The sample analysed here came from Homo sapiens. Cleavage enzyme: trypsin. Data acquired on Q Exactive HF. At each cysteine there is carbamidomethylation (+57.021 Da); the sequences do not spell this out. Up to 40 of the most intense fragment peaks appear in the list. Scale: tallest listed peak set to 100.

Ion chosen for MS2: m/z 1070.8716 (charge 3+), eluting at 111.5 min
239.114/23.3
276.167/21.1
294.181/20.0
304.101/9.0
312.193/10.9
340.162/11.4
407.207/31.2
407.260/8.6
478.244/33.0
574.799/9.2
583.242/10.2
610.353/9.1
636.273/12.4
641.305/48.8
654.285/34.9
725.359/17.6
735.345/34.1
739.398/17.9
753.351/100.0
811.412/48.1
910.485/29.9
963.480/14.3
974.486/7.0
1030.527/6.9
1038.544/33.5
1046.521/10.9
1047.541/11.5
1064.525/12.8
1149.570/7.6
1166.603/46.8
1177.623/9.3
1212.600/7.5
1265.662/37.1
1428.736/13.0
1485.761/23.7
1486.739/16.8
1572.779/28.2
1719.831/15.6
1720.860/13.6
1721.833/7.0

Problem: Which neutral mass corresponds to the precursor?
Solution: Neutral mass: 3209.593 Da; formula: (m/z − 1.00728) × 3.

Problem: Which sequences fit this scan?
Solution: THTQDAVPLTLGQEFSGYVQQVK[+42.0106]YAMTR
Confidence in the match: secure, 99%

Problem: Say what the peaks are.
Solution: 239.114 is b2; 276.167 is y2; 294.181 is internal-PLT-H2O; 312.193 is internal-PLT; 340.162 is b3; 407.207 is y3; 478.244 is y4; 574.799 is y9-H2O^2; 583.242 is b5; 610.353 is internal-PLTLGQ; 636.273 is b6-H2O; 641.305 is y5; 654.285 is b6; 725.359 is a7; 735.345 is b7-H2O; 753.351 is b7; 811.412 is y6; 910.485 is y7; 963.480 is b9; 1038.544 is y8; 1046.521 is b10-H2O; 1064.525 is b10; 1149.570 is y9-NH3; 1166.603 is y9; 1177.623 is b11; 1265.662 is y10; 1428.736 is y11; 1485.761 is y12; 1486.739 is y26^2; 1572.779 is y13; 1719.831 is y14

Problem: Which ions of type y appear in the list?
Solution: y2, y3, y4, y5, y6, y7, y8, y9, y10, y11, y12, y13, y14 and y26.

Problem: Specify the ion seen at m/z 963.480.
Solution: That's b9 at m/z 963.480, in other words the first 9 residues (THTQDAVPL), charge 1+.